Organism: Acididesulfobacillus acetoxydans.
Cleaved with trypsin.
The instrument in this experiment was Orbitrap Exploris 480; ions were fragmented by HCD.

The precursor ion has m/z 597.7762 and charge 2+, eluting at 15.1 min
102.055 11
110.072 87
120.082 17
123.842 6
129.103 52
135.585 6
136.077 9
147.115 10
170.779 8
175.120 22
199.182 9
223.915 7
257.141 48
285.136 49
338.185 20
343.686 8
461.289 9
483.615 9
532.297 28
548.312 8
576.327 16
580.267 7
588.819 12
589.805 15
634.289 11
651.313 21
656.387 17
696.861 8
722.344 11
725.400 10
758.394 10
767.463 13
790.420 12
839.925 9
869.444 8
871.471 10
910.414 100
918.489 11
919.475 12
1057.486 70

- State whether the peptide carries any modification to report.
  No, none.

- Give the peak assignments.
  175.12 = y1 +R; 338.19 = y2 +Y; 651.31 = y5 +PSE; 722.34 = y6 +A; 910.41 = y8 +GM; 1057.49 = y9 +F; 285.14 = b2 +HF; 634.29 = y5-NH3; 257.14 = a2; 102.06 = immonium E; 110.07 = immonium H; 120.08 = immonium F; 136.08 = immonium Y

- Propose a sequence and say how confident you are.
  1. HFGMAPSEYR, confident, 99%